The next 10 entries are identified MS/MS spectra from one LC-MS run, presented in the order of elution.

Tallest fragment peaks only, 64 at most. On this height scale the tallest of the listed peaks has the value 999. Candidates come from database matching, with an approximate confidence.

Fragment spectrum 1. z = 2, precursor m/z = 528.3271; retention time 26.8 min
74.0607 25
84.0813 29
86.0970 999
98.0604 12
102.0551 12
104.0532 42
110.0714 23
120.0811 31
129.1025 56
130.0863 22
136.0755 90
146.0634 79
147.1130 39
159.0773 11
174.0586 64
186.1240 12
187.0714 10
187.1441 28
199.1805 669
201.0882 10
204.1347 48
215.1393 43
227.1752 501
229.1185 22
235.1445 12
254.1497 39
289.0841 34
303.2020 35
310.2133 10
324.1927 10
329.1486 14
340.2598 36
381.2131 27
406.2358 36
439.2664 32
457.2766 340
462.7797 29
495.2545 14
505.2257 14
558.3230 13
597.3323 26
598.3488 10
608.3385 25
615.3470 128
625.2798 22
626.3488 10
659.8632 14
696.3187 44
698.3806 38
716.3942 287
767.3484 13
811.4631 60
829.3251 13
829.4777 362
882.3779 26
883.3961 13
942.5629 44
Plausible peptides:
1. ILLTGTPGVGK, secure, 99%
Formula: C48H86N12O14
Precursor mass error: +0.9 ppm
Protein match: Adenylate kinase isoenzyme 6 (AK6, Q9Y3D8)
Precursor neutral mass: 1054.640 Da
Order not fixed by the main ion series: P7-G8
Assignments: y1 (147.1130) | y2 (204.1347) | y3 (303.2020) | y5 (457.2766) | y6 (558.3230) | y7 (615.3470) | y8 (716.3942) | y9 (829.4777) | y10 (942.5629) | b2 (227.1752) | b3 (340.2598) | y1-18 (129.1025) | y1-17 (130.0863) | y2-18 (186.1240) | y7-18 (597.3323) | y8-18 (698.3806) | y9-18 (811.4631) | y9-18(2+) (406.2358) | y10-18(2+) (462.7797) | a2 (199.1805) | int TG (159.0773) | int LT-28 (187.1441) | int LT (215.1393) | int PGV (254.1497) | immonium T (74.0607) | immonium K-17 (84.0813) | immonium L/I (86.0970)

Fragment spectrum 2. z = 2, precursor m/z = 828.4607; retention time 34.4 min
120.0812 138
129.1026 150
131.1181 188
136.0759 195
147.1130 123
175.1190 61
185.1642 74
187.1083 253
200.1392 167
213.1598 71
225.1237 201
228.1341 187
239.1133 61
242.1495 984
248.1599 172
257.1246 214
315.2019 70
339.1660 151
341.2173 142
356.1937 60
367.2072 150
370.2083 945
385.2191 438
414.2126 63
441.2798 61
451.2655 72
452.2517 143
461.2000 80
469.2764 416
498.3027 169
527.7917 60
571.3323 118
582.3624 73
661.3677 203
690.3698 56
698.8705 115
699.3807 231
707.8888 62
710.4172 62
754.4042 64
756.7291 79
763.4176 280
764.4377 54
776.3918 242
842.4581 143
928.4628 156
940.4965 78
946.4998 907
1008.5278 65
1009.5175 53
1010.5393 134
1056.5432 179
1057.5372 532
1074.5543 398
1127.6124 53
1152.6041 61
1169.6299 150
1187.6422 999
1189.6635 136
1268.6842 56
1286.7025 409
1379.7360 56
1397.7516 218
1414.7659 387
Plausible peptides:
1. IQQVLQGLDYLHTK, secure, 99%
Formula: C75H122N20O22
Precursor mass error: +1.6 ppm
Protein match: SRSF protein kinase 1 (SRPK1, Q96SB4)
Precursor neutral mass: 1654.907 Da
Order not fixed by the main ion series: I1-Q2, G7-L8
Assignments: y1 (147.1130) | y2 (248.1599) | y3 (385.2191) | y4 (498.3027) | y5 (661.3677) | y6 (776.3918) | y8 (946.4998) | y9 (1074.5543) | y10 (1187.6422) | y11 (1286.7025) | y12 (1414.7659) | y12(2+) (707.8888) | b2 (242.1495) | b3 (370.2083) | b4 (469.2764) | b5 (582.3624) | b6 (710.4172) | y1-18 (129.1026) | y3-18 (367.2072) | y9-18 (1056.5432) | y9-17 (1057.5372) | y10-18 (1169.6299) | y12-17 (1397.7516) | y12-17(2+) (699.3807) | b2-17 (225.1237) | b4-18 (451.2655) | b4-17 (452.2517) | a4 (441.2798) | int VL-28 (185.1642) | int QV-28 (200.1392) | int VL (213.1598) | int QV (228.1341) | int HT (239.1133) | int QQ (257.1246) | int QVL (341.2173) | int QQV (356.1937) | int YLH (414.2126) | immonium Y (136.0759)

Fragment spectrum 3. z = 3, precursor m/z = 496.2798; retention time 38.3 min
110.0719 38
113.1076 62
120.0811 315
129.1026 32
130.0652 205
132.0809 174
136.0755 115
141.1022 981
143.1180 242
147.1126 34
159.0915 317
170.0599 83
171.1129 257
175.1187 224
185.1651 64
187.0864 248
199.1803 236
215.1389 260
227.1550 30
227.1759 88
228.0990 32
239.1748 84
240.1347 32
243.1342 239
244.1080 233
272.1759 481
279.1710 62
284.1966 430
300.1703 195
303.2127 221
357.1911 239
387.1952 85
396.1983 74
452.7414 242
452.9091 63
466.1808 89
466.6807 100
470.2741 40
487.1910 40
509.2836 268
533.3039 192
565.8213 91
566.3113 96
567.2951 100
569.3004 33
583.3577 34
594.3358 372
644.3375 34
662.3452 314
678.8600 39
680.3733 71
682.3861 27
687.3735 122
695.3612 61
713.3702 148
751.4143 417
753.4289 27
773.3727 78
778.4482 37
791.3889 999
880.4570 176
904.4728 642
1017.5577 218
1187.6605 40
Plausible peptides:
1. LWGLLIEETEKR, secure, 99%
Formula: C68H111N17O20
Precursor mass error: -1.0 ppm
Protein match: Spectrin beta chain, non-erythrocytic 1 (SPTBN1, Q01082)
Precursor neutral mass: 1485.818 Da
Order not fixed by the main ion series: T9-E10
Assignments: y1 (175.1187) | y2 (303.2127) | y4 (533.3039) | y5 (662.3452) | y6 (791.3889) | y6(2+) (396.1983) | y7 (904.4728) | y7(2+) (452.7414) | y8 (1017.5577) | y8(2+) (509.2836) | y9(2+) (565.8213) | y10 (1187.6605) | y10(2+) (594.3358) | y11(2+) (687.3735) | b2 (300.1703) | b3 (357.1911) | b4 (470.2741) | b5 (583.3577) | y5-18 (644.3375) | y6-18 (773.3727) | y6-18(2+) (387.1952) | y11-17(2+) (678.8600) | a2 (272.1759) | int GL-28 (143.1180) | int GL (171.1129) | int LL-28 (199.1803) | int IE-28 (215.1389) | int LL (227.1759) | int IE (243.1342) | int WG (244.1080) | int GLL (284.1966) | immonium W (159.0915)

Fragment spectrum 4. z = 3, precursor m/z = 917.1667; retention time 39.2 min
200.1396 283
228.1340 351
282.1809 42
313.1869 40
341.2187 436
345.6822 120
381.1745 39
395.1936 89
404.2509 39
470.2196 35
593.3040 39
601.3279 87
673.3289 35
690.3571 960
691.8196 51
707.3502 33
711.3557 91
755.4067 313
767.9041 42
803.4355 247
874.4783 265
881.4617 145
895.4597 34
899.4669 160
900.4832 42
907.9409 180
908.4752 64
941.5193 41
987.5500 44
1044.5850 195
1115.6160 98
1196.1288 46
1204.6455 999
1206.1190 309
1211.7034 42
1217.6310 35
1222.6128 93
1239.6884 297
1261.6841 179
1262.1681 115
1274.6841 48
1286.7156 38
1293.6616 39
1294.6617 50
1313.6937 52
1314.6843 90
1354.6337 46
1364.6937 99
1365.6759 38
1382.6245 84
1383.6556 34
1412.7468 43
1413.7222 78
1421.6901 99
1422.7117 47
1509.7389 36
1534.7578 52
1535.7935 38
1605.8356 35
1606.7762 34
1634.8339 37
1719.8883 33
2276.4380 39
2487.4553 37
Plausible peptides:
1. NLLPAYRPNLSPPAEAGLALPPTGYR at M+1, probable, 90%
Formula: C126H198N34O35
Protein match: Zinc finger protein 687 (ZNF687, Q8N1G0)
Precursor neutral mass: 2748.478 Da (M+1 peak)
Order not fixed by the main ion series: N1-L2, P4-S11, P13-E15, P22-R26
Assignments: y5 (593.3040) | y6 (690.3571) | y6(2+) (345.6822) | y7 (803.4355) | y8 (874.4783) | y10 (1044.5850) | y11 (1115.6160) | y14 (1412.7468) | y15(2+) (755.4067) | y23(2+) (1204.6455) | b2 (228.1340) | b3 (341.2187) | b11 (1239.6884) | b17(2+) (881.4617) | y6-17 (673.3289) | y23-17(2+) (1196.1288) | a2 (200.1396) | int LPA (282.1809) | int AGLA (313.1869) | int PPAE (395.1936)

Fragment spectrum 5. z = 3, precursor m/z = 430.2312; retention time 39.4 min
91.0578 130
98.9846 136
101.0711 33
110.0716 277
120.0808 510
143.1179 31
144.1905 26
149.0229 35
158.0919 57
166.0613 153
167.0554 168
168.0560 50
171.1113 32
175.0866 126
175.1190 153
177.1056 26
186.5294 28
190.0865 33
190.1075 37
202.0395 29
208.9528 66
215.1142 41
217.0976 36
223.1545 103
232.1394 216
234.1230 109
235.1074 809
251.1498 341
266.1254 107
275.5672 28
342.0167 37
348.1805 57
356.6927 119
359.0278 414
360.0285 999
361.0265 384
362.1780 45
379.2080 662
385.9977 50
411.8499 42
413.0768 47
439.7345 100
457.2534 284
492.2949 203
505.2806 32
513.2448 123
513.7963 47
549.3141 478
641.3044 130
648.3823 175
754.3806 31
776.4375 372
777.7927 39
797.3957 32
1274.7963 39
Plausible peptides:
1. DFIHQVGLFGR, secure, 99%
Formula: C60H89N17O15
Precursor mass error: -0.5 ppm
Protein match: Nuclear pore complex protein Nup133 (NUP133, Q8WUM0)
Precursor neutral mass: 1287.672 Da
Order not fixed by the main ion series: D1-F2
Assignments: y1 (175.1190) | y2 (232.1394) | y3 (379.2080) | y3(2+) (190.1075) | y4 (492.2949) | y5 (549.3141) | y6 (648.3823) | y7 (776.4375) | y8(2+) (457.2534) | y9(2+) (513.7963) | b4 (513.2448) | b5 (641.3044) | b7 (797.3957) | y1-17 (158.0919) | y2-17 (215.1142) | y3-17 (362.1780) | y9-17(2+) (505.2806) | a2 (235.1074) | int GL-28 (143.1179) | int GL (171.1113) | int IH-28 (223.1545) | int IH (251.1498) | int HQ (266.1254) | immonium Q (101.0711) | immonium H (110.0716) | immonium F (120.0808)

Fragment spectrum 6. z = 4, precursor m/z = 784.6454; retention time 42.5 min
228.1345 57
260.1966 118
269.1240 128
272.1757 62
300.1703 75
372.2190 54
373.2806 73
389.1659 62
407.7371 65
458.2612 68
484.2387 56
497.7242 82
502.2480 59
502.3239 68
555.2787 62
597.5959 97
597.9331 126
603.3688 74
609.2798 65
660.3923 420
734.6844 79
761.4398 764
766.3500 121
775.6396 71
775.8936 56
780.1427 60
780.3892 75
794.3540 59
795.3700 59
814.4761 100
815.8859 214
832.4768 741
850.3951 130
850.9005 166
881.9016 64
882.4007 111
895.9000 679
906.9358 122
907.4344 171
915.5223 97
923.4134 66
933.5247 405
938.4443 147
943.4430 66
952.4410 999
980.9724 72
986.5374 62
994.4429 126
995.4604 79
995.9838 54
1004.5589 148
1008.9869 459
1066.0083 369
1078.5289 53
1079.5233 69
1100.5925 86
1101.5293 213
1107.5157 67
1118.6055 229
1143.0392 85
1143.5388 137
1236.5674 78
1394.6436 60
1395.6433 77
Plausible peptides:
1. LWGDHGQEALESAHVC(+57.02)LINATATGTEILK at M+1, probable, 90%
Formula: C136H216N38O45S
Protein match: NEDD8-activating enzyme E1 regulatory subunit (NAE1, Q13564)
Precursor neutral mass: 3134.552 Da (M+1 peak)
Order not fixed by the main ion series: L1-W2, G3-H5, G6-Q7, S12-A13, L28-K29
Assignments: y2 (260.1966) | y3 (373.2806) | y4 (502.3239) | y5 (603.3688) | y6 (660.3923) | y7 (761.4398) | y8 (832.4768) | y9 (933.5247) | y10 (1004.5589) | y11 (1118.6055) | b2 (300.1703) | b5 (609.2798) | b7 (794.3540) | b8 (923.4134) | b9 (994.4429) | b9(2+) (497.7242) | b10 (1107.5157) | b11 (1236.5674) | b13 (1394.6436) | b14(2+) (766.3500) | b15(2+) (815.8859) | b16(2+) (895.9000) | b16(3+) (597.5959) | b17(2+) (952.4410) | b18(2+) (1008.9869) | b19(2+) (1066.0083) | b20(2+) (1101.5293) | b20(3+) (734.6844) | y7-18(2+) (372.2190) | y8-18 (814.4761) | y8-18(2+) (407.7371) | y9-18 (915.5223) | y9-18(2+) (458.2612) | y10-18 (986.5374) | y11-18 (1100.5925) | b7-17(2+) (389.1659) | b17-18(2+) (943.4430) | b21-18(2+) (1143.0392) | b21-17(2+) (1143.5388) | a2 (272.1757) | a10 (1079.5233) | precursor-17(4+) (780.1427) | int IN (228.1345) | b16(3+)+i (597.9331) | precursor-17(4+)+i (780.3892) | b13+i (1395.6433)

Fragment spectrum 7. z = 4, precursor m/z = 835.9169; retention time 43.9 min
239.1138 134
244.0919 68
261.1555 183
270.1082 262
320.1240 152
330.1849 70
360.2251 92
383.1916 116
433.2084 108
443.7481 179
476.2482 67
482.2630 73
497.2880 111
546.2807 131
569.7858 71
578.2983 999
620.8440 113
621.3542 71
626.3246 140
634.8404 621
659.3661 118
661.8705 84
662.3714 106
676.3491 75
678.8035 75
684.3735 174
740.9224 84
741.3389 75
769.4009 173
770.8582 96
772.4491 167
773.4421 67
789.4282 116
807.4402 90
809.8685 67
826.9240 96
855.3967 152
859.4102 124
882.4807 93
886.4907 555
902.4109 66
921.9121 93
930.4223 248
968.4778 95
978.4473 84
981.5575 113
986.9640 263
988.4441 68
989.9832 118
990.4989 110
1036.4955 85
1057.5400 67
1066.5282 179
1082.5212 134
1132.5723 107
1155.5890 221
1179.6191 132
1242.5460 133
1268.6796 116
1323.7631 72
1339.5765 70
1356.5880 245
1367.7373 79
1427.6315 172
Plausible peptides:
1. THLGHLLNPGDLVLGFDLANC(+57.02)NLNDEHVNK at M+1, probable, 90%
Formula: C145H227N43O46S
Protein match: 60S ribosomal export protein NMD3 (NMD3, Q96D46)
Precursor neutral mass: 3339.638 Da (M+1 peak)
Order not fixed by the main ion series: T1-H2, L3-H5, P9-D11, G15-D17, N24-D25, N29-K30
Assignments: y2 (261.1555) | y3 (360.2251) | y4 (497.2880) | y5 (626.3246) | y7 (855.3967) | y8 (968.4778) | y9 (1082.5212) | y10 (1242.5460) | y11 (1356.5880) | y11(2+) (678.8035) | y12 (1427.6315) | y13(2+) (770.8582) | y16(2+) (930.4223) | y17(2+) (986.9640) | y18(2+) (1036.4955) | b2 (239.1138) | b5 (546.2807) | b6 (659.3661) | b6(2+) (330.1849) | b7 (772.4491) | b8 (886.4907) | b8(2+) (443.7481) | b11 (1155.5890) | b11(2+) (578.2983) | b12 (1268.6796) | b12(2+) (634.8404) | b13 (1367.7373) | b13(2+) (684.3735) | b14(2+) (740.9224) | y11-17 (1339.5765) | y16-17(2+) (921.9121) | y17-17(2+) (978.4473) | b11-17(2+) (569.7858) | int PGD (270.1082) | int GFD (320.1240) | int PGDL (383.1916) | int LGFD (433.2084) | int PGDLV (482.2630)

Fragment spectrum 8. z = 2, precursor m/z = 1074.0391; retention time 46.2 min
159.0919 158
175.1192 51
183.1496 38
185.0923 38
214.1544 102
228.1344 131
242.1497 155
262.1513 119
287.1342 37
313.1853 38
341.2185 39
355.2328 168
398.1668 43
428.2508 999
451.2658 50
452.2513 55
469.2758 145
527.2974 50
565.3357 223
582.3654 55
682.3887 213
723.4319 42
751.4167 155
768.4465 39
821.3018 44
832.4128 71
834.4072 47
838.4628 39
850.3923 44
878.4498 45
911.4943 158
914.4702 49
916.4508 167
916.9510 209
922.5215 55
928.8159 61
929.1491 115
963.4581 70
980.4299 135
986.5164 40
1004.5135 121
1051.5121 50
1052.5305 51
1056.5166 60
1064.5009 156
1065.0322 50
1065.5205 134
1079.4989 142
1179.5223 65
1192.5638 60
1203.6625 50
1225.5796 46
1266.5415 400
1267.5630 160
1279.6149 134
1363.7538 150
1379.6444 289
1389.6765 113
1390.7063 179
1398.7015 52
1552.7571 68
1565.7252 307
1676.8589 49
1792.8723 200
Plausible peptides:
1. QLLNLWISDTMSSTEPPSK, secure, 99%
Formula: C94H151N23O32S
Precursor mass error: +0.9 ppm
Protein match: GTP-binding protein 10 (GTPBP10, A4D1E9)
Precursor neutral mass: 2146.064 Da
Order not fixed by the main ion series: Q1-L2, S12-E15, P16-K19
Assignments: y4 (428.2508) | y8 (832.4128) | y9 (963.4581) | y10 (1064.5009) | y11 (1179.5223) | y12 (1266.5415) | y13 (1379.6444) | y14 (1565.7252) | y16 (1792.8723) | b2 (242.1497) | b3 (355.2328) | b4 (469.2758) | b5 (582.3654) | b6 (768.4465) | y3-18 (313.1853) | b4-18 (451.2658) | b4-17 (452.2513) | b5-17 (565.3357) | b6-17 (751.4167) | a2 (214.1544) | precursor-18(2+) (1065.0322) | precursor-17(2+) (1065.5205) | int PS (185.0923) | int LN (228.1344) | int LLN (341.2185) | int LNLW (527.2974) | immonium W (159.0919)

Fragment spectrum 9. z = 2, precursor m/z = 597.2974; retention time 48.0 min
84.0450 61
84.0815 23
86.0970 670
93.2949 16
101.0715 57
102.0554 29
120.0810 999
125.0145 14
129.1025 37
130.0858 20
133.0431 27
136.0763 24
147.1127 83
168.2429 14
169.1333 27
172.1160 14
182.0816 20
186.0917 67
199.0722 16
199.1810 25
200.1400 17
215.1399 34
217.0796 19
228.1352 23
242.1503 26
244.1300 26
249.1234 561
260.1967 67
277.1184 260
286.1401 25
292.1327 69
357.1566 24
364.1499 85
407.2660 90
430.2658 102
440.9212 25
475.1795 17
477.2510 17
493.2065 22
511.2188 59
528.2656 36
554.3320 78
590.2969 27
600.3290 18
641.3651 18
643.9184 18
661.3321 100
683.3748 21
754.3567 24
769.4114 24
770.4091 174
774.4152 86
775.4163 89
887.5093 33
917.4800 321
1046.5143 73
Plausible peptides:
1. FEFSEFFLK, secure, 99%
Formula: C61H80N10O15
Precursor mass error: -0.2 ppm
Protein match: Importin-8 (IPO8, O15397)
Precursor neutral mass: 1192.580 Da
Order not fixed by the main ion series: none
Assignments: y1 (147.1127) | y2 (260.1967) | y3 (407.2660) | y4 (554.3320) | y5 (683.3748) | y6 (770.4091) | y7 (917.4800) | y8 (1046.5143) | b2 (277.1184) | b4 (511.2188) | y1-18 (129.1025) | y1-17 (130.0858) | b4-18 (493.2065) | a2 (249.1234) | int SE-18 (199.0722) | int SE (217.0796) | int EFS (364.1499) | immonium E-18 (84.0450) | immonium K-17 (84.0815) | immonium L/I (86.0970) | immonium E (102.0554) | immonium F (120.0810)

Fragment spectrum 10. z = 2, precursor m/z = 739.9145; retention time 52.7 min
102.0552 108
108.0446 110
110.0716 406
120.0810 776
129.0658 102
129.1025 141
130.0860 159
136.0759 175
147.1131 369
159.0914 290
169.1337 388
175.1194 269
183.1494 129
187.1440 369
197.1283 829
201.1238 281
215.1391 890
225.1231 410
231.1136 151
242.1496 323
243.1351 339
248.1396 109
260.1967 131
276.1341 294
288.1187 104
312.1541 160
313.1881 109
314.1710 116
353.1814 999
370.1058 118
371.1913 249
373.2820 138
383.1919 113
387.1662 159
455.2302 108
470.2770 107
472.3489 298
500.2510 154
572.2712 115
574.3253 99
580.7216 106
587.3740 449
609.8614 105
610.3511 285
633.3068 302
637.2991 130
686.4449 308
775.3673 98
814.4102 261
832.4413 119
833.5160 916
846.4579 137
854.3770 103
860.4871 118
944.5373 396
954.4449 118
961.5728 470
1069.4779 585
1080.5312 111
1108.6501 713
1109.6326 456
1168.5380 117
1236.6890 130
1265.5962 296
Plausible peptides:
1. ELQFQFVDVLLK, secure, 99%
Formula: C71H111N15O19
Precursor mass error: -2.4 ppm
Protein match: Pericentrin (PCNT, O95613)
Precursor neutral mass: 1477.814 Da
Order not fixed by the main ion series: E1-L2
Assignments: y1 (147.1131) | y2 (260.1967) | y3 (373.2820) | y4 (472.3489) | y5 (587.3740) | y6 (686.4449) | y7 (833.5160) | y8 (961.5728) | y9 (1108.6501) | y10 (1236.6890) | b2 (243.1351) | b3 (371.1913) | y1-18 (129.1025) | y1-17 (130.0860) | y8-17 (944.5373) | b2-18 (225.1231) | b3-18 (353.1814) | b4-18 (500.2510) | b6-18 (775.3673) | a1 (102.0552) | a2 (215.1391) | int LQ (242.1496) | int QF-28 (248.1396) | int QF (276.1341) | int VDV (314.1710) | immonium F (120.0810)

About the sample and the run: Taxon: Homo sapiens. Experimental condition: run type: fraction series; strain: Hep3B; material: cells; health: hepatocellular carcinoma; method: Q Exactive, data-dependent LC-MS/MS; fraction: fraction 15. Fragment ions were generated by HCD.